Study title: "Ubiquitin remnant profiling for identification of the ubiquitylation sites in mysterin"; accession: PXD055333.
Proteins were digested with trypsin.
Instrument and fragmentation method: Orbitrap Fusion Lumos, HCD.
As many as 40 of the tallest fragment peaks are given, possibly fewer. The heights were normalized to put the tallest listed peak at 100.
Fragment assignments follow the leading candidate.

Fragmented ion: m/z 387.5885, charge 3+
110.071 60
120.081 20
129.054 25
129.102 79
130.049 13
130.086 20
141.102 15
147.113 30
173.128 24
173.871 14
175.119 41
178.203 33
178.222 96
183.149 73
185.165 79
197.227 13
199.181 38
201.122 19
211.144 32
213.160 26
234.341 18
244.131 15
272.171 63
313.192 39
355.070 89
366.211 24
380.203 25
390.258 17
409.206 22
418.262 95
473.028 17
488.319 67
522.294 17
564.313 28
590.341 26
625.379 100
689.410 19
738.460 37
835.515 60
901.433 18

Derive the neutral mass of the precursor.
The calculation (m/z − 1.00728) × 3 returns 1159.744 Da.

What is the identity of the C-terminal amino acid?
It is lysine (K).

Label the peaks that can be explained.
147.113 (y1), 488.319 (y3), 625.379 (y4), 313.192 (y4^2), 738.460 (y5), 835.515 (y6), 418.262 (y6^2), 213.160 (b2), 129.102 (y1-H2O), 130.086 (y1-NH3), 185.165 (a2), 590.341 (internal PLHK(gg)), 689.410 (internal PLHK(gg)V), 110.071 (imm H)

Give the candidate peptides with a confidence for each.
VLLPLHK(gg)VK (99%)